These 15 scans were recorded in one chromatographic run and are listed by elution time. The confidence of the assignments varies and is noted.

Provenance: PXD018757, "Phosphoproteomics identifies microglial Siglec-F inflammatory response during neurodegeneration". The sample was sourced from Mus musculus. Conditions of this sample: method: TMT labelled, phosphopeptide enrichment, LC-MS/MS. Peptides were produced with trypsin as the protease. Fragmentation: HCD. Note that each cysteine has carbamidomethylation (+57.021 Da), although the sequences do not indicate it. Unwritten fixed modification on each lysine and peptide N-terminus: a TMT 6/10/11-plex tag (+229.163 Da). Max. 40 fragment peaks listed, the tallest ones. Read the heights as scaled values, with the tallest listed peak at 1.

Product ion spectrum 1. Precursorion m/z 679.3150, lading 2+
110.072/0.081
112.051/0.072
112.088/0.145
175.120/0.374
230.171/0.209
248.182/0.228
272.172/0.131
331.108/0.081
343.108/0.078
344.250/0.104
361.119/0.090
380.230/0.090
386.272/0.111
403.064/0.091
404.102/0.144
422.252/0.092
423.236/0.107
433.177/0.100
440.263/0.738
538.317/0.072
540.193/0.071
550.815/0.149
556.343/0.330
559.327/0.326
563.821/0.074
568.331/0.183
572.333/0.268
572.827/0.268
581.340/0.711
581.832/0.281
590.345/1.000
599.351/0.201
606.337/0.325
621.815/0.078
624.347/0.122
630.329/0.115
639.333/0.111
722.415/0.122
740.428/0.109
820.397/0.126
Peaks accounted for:
- 175.120: y1
- 440.263: y4
- 386.272: b1
- 422.252: y4-H2O
- 423.236: y4-NH3
- 606.337: y6-H3PO4
- 556.343: b3-H3PO4
- 820.397: b5-H3PO4
- 630.329: p-H3PO4++
- 112.088: immonium R-NH3
- 230.171: whole tag
Possible peptides:
1. RTS[+79.9663]PS[+79.9663]PPAR 90%
2. RT[+79.9663]SPS[+79.9663]PPAR 10%
Positional isomers that this scan does not fully resolve.
Molecular formula: C48[13C]4H91N16[15N]O21P2
Source protein: Coiled-coil domain-containing protein 177 (Ccdc177, Q3UHB8)
Order not shown by the fragments: T2-S5, P6-A8

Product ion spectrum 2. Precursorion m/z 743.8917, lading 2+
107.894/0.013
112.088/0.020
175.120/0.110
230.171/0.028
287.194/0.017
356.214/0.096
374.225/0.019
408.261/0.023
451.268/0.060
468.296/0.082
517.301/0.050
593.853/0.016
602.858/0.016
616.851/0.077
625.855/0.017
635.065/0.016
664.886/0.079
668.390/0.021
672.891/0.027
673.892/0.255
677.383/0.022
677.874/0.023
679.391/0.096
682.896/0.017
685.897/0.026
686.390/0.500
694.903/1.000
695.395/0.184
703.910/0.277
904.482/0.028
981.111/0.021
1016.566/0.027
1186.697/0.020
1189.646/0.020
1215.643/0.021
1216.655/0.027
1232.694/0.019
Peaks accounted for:
- 175.120: y1
- 468.296: y4
- 679.391: y6
- 517.301: y9++
- 287.194: b1
- 451.268: y4-NH3
- 1016.566: y9-NH3
- 356.214: b2-H3PO4
- 694.903: p-H3PO4++
- 112.088: immonium R-NH3
- 230.171: whole tag
Possible peptides:
1. GS[+79.9663]PTRPNPPVR 98%
Molecular formula: C58[13C]4H105N19[15N]O20P
Source protein: Dihydropyrimidinase-related protein 3 (Dpysl3, Q62188)
Order not shown by the fragments: P3-R5, P6-N7, P8-V10

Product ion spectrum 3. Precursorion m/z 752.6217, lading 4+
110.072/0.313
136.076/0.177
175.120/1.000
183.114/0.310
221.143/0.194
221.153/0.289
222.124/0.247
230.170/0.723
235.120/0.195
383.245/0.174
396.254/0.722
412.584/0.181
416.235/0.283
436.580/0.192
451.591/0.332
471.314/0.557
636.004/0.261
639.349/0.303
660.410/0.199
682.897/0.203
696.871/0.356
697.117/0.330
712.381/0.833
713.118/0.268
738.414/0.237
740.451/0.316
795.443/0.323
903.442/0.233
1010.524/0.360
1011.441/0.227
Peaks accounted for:
- 175.120: y1
- 639.349: y5
- 738.414: y6
- 795.443: y7
- 1010.524: y9
- 416.235: b2
- 110.072: immonium H
- 136.076: immonium Y
- 230.170: whole tag
Possible peptides:
1. GEHTS[+79.9663]RKDTM[+15.9949]TAQNTGVSTLYR 25%
2. GEHT[+79.9663]SRKDTM[+15.9949]TAQNTGVSTLYR 20%
3. GEHTSRKDT[+79.9663]M[+15.9949]TAQNTGVSTLYR 20%
4. GEHTSRKDTM[+15.9949]T[+79.9663]AQNTGVSTLYR 20%
5. something else 15%
Positional isomers that this scan does not fully resolve.
Source protein: Catenin delta-2 (Ctnnd2, O35927)

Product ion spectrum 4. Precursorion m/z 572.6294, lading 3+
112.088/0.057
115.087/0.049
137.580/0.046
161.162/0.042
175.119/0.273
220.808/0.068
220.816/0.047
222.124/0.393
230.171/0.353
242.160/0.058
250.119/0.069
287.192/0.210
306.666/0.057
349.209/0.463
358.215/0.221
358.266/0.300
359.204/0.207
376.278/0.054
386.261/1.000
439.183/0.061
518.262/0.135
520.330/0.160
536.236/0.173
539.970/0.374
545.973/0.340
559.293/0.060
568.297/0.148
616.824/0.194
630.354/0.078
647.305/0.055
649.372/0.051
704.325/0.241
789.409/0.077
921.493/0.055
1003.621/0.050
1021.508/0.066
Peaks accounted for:
- 175.119: y1
- 359.204: y3
- 287.192: b1
- 386.261: b2
- 921.493: b7
- 349.209: y6-H3PO4++
- 568.297: y10-H3PO4++
- 616.824: y11-H3PO4++
- 630.354: b10-H3PO4++
- 358.266: a2
- 539.970: p-H3PO4+++
- 439.183: int(PPED)
- 536.236: int(PPPED)
- 112.088: immonium R-NH3
- 230.171: whole tag
Possible peptides:
1. GVPPPEDLRS[+79.9663]PSR 98%
Molecular formula: C68[13C]4H120N20[15N]O25P
Source protein: Pleckstrin homology domain-containing family A member 6 (Plekha6, Q7TQG1)
Order not shown by the fragments: P3-D7, L8-S10, P11-S12

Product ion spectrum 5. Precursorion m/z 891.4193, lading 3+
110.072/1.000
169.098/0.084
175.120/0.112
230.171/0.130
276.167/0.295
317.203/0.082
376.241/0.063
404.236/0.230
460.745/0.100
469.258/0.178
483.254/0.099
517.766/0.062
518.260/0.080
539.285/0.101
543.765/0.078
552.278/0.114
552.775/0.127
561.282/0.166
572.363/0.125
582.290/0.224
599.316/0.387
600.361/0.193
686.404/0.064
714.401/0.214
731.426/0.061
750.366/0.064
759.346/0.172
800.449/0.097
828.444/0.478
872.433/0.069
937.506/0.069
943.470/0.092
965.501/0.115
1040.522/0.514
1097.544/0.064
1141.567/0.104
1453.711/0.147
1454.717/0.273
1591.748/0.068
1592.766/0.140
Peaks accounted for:
- 175.120: y1
- 276.167: y2
- 599.316: y5
- 759.346: y6
- 872.433: y7
- 943.470: y8
- 1040.522: y9
- 1141.567: y10
- 1453.711: y13
- 317.203: b1
- 404.236: b2
- 600.361: b4
- 714.401: b5
- 828.444: b6
- 965.501: b7
- 483.254: b7++
- 582.290: y5-NH3
- 517.766: b8-H3PO4++
- 561.282: b9-H3PO4++
- 376.241: a2
- 572.363: a4
- 686.404: a5
- 800.449: a6
- 937.506: a7
- 169.098: int(PA)
- 110.072: immonium H
- 230.171: whole tag
Possible peptides:
1. SSPVNNHS[+79.9663]SPSQTPALCPPETR 65%
2. SSPVNNHSS[+79.9663]PSQTPALCPPETR 30%
Positional isomers that this scan does not fully resolve.
Source protein: Centrosomal protein of 170 kDa (Cep170, Q6A065)

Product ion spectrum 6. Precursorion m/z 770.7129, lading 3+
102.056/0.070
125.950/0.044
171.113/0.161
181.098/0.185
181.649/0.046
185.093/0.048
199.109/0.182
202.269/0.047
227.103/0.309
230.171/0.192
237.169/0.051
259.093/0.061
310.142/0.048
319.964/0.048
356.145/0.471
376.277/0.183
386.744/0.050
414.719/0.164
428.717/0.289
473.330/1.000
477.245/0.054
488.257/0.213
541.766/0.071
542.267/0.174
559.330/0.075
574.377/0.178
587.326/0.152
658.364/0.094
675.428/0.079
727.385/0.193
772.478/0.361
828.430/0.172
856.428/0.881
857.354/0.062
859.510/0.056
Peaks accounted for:
- 376.277: y1
- 473.330: y2
- 237.169: y2++
- 574.377: y3
- 675.428: y4
- 772.478: y5
- 386.744: y5++
- 859.510: y6
- 488.257: b2
- 587.326: b3
- 658.364: b4
- 727.385: b5-H3PO4
- 856.428: b6-H3PO4
- 559.330: a3
- 171.113: int(VA)
- 181.098: int(PT-H2O)
- 185.093: int(SP)
- 199.109: int(PT)
- 227.103: int(EP)
- 259.093: int(EE)
- 356.145: int(EPE)
- 102.056: immonium E
- 230.171: whole tag
Possible peptides:
1. EEVAS[+79.9663]EPEEAASPTTPK 99%
Molecular formula: C90[13C]8H159N20[15N]2O39P
Source protein: Nucleolar protein 56 (Nop56, Q9D6Z1)
Order not shown by the fragments: E1-E2, S5-A11

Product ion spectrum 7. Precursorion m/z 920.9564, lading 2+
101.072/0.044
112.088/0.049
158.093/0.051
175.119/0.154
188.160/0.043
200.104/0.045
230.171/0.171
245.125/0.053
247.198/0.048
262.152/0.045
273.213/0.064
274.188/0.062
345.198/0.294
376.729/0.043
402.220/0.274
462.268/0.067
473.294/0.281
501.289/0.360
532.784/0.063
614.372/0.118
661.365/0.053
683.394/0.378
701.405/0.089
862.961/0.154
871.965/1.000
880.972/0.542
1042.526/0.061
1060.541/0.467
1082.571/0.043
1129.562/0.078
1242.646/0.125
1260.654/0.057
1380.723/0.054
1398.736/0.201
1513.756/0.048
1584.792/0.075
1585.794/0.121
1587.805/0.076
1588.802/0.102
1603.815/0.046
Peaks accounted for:
- 175.119: y1
- 262.152: y2
- 462.268: y4
- 661.365: y6
- 1060.541: y10
- 345.198: b1
- 402.220: b2
- 501.289: b3
- 614.372: b4
- 158.093: y1-NH3
- 245.125: y2-NH3
- 1042.526: y10-H2O
- 1129.562: y11-H3PO4
- 1242.646: y12-H3PO4
- 1398.736: y14-H3PO4
- 683.394: b5-H3PO4
- 1082.571: b9-H3PO4
- 473.294: a3
- 871.965: p-H3PO4++
- 200.104: int(QA)
- 101.072: immonium Q
- 112.088: immonium R-NH3
- 230.171: whole tag
Possible peptides:
1. DGVLS[+79.9663]PSSQAQLSSR 90%
Molecular formula: C70[13C]4H127N21[15N]O30P
Source protein: Ubiquitin-conjugating enzyme E2 variant 3 (Uevld, Q3U1V6)
Order not shown by the fragments: P6-Q9, A10-Q11, L12-S13

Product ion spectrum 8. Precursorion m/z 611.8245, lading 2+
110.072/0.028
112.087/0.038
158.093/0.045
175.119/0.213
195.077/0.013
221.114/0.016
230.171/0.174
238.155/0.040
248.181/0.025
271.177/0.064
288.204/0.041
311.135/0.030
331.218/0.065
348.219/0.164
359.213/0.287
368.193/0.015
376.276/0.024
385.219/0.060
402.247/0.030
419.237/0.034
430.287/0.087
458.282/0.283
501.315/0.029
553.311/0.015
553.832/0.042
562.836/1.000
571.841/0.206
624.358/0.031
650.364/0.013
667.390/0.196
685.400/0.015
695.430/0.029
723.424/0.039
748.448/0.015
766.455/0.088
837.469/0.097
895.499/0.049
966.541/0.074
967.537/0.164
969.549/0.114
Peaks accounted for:
- 175.119: y1
- 288.204: y2
- 402.247: y3
- 501.315: y4
- 359.213: b1
- 458.282: b2
- 158.093: y1-NH3
- 271.177: y2-NH3
- 385.219: y3-NH3
- 667.390: y6-H3PO4
- 766.455: y7-H3PO4
- 624.358: b4-H3PO4
- 723.424: b5-H3PO4
- 837.469: b6-H3PO4
- 331.218: a1
- 430.287: a2
- 562.836: p-H3PO4++
- 112.087: immonium R-NH3
- 230.171: whole tag
Possible peptides:
1. EVPS[+79.9663]VNLR 99%
Molecular formula: C47[13C]4H89N13[15N]O18P
Source protein: Delayed-rectifier potassium channel regulatory subunit KCNS2 (Kcns2, O35174)
Order not shown by the fragments: P3-S4

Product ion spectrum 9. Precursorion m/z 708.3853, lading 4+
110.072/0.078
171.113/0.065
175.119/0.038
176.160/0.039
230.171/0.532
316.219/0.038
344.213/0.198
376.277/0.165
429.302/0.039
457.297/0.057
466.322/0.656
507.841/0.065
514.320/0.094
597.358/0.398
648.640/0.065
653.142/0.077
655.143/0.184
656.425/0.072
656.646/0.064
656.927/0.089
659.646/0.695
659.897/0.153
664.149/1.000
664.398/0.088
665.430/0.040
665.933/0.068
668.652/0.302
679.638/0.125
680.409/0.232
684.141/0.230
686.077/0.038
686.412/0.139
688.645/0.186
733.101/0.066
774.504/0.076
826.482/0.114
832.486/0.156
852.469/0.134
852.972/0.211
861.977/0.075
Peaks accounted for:
- 376.277: y1
- 466.322: y4++
- 344.213: b1
- 457.297: b2
- 514.320: b3
- 507.841: y5-H3PO4++
- 656.425: y8-H3PO4++
- 597.358: b4-H3PO4
- 316.219: a1
- 429.302: a2
- 230.171: whole tag
- 656.927: y8-H3PO4++ iso1
Possible peptides:
1. NLGT[+79.9663]PTSSTPRPSIT[+79.9663]PTKK 60%
2. NLGT[+79.9663]PTSST[+79.9663]PRPSITPTKK 5%
3. NLGTPTSST[+79.9663]PRPSIT[+79.9663]PTKK 5%
4. something else 30%
Positional isomers that this scan does not fully resolve.

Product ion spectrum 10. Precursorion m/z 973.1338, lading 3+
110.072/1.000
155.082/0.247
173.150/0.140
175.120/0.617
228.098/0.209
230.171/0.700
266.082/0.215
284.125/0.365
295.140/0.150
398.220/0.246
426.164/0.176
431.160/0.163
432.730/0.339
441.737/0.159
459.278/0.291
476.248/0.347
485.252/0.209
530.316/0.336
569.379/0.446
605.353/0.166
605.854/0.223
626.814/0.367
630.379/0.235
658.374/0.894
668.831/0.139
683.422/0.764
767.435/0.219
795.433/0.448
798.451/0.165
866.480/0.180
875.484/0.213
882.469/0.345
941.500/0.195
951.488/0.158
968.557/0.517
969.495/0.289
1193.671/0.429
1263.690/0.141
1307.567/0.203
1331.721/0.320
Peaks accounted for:
- 175.120: y1
- 569.379: y5
- 683.422: y6
- 798.451: y7
- 968.557: y9
- 1193.671: y11
- 459.278: b2
- 530.316: b3
- 658.374: b4
- 795.433: b5
- 398.220: b5++
- 882.469: b6
- 441.737: b6++
- 969.495: b7
- 485.252: b7++
- 626.814: b10++
- 432.730: b6-H2O++
- 951.488: b7-H2O
- 476.248: b7-H2O++
- 630.379: a4
- 767.435: a5
- 941.500: a7
- 155.082: int(PG)
- 284.125: int(PGE)
- 431.160: int(PGEM[+15.9949])
- 110.072: immonium H
- 230.171: whole tag
Possible peptides:
1. TQAQHSSPGEM[+15.9949]ASS[+79.9663]PQGLDNPALLR 85%
2. TQAQHSSPGEM[+15.9949]AS[+79.9663]SPQGLDNPALLR 15%
Positional isomers that this scan does not fully resolve.
Molecular formula: C115[13C]4H195N35[15N]O45PS
Source protein: Protein DDI1 homolog 2 (Ddi2, A2ADY9)
Order not shown by the fragments: T1-Q2, P8-E10, M11-S14, P15-Q16, G17-L18, P21-L24

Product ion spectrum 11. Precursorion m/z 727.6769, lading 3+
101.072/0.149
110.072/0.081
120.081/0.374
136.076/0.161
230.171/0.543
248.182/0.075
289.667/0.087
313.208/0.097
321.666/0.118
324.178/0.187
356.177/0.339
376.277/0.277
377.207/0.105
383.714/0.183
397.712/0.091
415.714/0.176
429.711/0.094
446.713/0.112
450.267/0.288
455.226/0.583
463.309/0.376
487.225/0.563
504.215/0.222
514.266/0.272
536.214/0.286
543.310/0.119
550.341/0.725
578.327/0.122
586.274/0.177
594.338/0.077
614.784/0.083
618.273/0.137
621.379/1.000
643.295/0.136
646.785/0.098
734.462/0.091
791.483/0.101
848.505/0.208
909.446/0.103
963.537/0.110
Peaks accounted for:
- 376.277: y1
- 463.309: y2
- 550.341: y3
- 621.379: y4
- 734.462: y5
- 791.483: y6
- 848.505: y7
- 963.537: y8
- 377.207: b1
- 514.266: b2
- 321.666: b3++
- 536.214: b6++
- 450.267: b2-CH4SO
- 578.327: b3-CH4SO
- 356.177: b4-H3PO4++
- 429.711: b5-H3PO4++
- 487.225: b6-H3PO4++
- 618.273: b8-H3PO4++
- 646.785: b9-H3PO4++
- 101.072: immonium Q
- 110.072: immonium H
- 120.081: immonium F
- 230.171: whole tag
Possible peptides:
1. M[+15.9949]HQS[+79.9663]FDFDGGIASSK 99%
Molecular formula: C86[13C]8H144N21[15N]2O32PS
Source protein: Prickle-like protein 2 (Prickle2, Q80Y24)
Order not shown by the fragments: S4-D6

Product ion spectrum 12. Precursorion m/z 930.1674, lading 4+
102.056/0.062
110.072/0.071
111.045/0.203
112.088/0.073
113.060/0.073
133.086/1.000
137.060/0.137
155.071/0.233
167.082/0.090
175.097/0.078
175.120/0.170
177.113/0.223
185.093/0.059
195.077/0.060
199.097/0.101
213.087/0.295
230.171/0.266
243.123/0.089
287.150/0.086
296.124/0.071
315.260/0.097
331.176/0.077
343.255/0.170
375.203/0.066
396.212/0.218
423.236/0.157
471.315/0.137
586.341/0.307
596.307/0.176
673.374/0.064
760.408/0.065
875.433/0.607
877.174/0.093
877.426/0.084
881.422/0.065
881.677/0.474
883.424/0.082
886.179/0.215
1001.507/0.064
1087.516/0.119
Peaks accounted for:
- 175.120: y1
- 423.236: y3
- 396.212: y6++
- 343.255: b1
- 471.315: b2
- 586.341: b3
- 673.374: b4
- 760.408: b5
- 875.433: b6
- 1087.516: b8
- 596.307: y10-H3PO4++
- 315.260: a1
- 331.176: int(SSR)
- 102.056: immonium E
- 110.072: immonium H
- 112.088: immonium R-NH3
- 230.171: whole tag
Possible peptides:
1. LQDSSDPDTGSEEEVSSRLS[+79.9663]PPHS[+79.9663]PRDFTR 50%
2. LQDSSDPDTGS[+79.9663]EEEVSSRLSPPHS[+79.9663]PRDFTR 10%
3. LQDSSDPDTGSEEEVS[+79.9663]SRLSPPHS[+79.9663]PRDFTR 10%
4. LQDSSDPDTGSEEEVSS[+79.9663]RLSPPHS[+79.9663]PRDFTR 10%
5. something else 20%
Positional isomers that this scan does not fully resolve.

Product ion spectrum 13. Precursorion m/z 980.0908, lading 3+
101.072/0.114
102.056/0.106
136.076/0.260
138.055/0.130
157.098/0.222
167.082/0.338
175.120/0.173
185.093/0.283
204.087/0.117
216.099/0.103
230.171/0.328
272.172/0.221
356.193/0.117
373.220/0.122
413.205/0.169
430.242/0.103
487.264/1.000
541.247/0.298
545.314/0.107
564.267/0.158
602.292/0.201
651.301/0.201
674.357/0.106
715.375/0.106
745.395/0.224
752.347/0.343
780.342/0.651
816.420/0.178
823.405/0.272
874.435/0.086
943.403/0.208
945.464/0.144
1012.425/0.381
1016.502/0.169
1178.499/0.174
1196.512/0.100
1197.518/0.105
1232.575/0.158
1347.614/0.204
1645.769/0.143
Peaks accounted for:
- 175.120: y1
- 373.220: y3
- 430.242: y4
- 487.264: y5
- 602.292: y6
- 715.375: y7
- 816.420: y8
- 945.464: y9
- 1016.502: y10
- 1232.575: y12
- 1347.614: y13
- 564.267: b3
- 651.301: b4
- 780.342: b5
- 943.403: b6
- 356.193: y3-NH3
- 1012.425: b7-H3PO4
- 1196.512: b9-H3PO4
- 752.347: a5
- 157.098: int(PS-CO)
- 167.082: int(PS-H2O)
- 185.093: int(PS)
- 413.205: int(PSLD)
- 102.056: immonium E
- 136.076: immonium Y
- 230.171: whole tag
- 1197.518: b9-H3PO4 iso1
Possible peptides:
1. SSCSEYS[+79.9663]PSPSLDSEAETLDGGPTR 75%
2. SSCSEYSPS[+79.9663]PSLDSEAETLDGGPTR 20%
Positional isomers that this scan does not fully resolve.
Source protein: Protein bassoon (Bsn, O88737)

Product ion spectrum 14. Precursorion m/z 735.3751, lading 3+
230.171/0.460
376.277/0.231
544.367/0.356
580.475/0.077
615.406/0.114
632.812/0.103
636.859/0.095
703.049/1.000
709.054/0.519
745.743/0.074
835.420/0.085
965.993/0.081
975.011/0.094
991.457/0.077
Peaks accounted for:
- 376.277: y1
- 544.367: y3
- 615.406: y4
- 636.859: y10++
- 230.171: whole tag
Possible peptides:
1. TAS[+79.9663]FSESRADEVAPAK 30%
2. TASFS[+79.9663]ESRADEVAPAK 25%
3. T[+79.9663]ASFSESRADEVAPAK 20%
4. TASFSES[+79.9663]RADEVAPAK 10%
Positional isomers that this scan does not fully resolve.
Source protein: ATP-citrate synthase (Acly, Q91V92)

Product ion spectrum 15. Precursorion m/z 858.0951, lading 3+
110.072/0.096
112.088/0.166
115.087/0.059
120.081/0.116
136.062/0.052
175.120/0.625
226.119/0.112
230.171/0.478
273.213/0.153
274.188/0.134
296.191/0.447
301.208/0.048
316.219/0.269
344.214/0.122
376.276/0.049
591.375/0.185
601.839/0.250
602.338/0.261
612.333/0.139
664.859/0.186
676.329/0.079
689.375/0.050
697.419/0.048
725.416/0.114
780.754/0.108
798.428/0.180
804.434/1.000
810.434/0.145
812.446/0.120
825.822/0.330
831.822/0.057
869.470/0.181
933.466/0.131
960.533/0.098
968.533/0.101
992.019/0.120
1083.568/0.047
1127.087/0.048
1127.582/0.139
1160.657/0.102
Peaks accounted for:
- 175.120: y1
- 591.375: y4
- 296.191: y4++
- 601.839: y10++
- 344.214: b1
- 676.329: b4
- 933.466: b7
- 689.375: y5-NH3
- 960.533: y8-NH3
- 664.859: y12-H3PO4++
- 612.333: b4-CH4SO
- 725.416: b5-CH4SO
- 812.446: b6-CH4SO
- 869.470: b7-CH4SO
- 968.533: b8-CH4SO
- 316.219: a1
- 112.088: immonium R-NH3
- 120.081: immonium F
- 230.171: whole tag
- 602.338: y10++ iso1
Possible peptides:
1. NM[+15.9949]ANLSGVNGS[+79.9663]PQSALDFIRR 90%
Molecular formula: C102[13C]4H176N32[15N]O37PS
Source protein: Glutamate receptor ionotropic, NMDA 2B (Grin2b, Q01097)
Order not shown by the fragments: M2-N4, L5-G7, V8-S11, P12-D17, F18-R20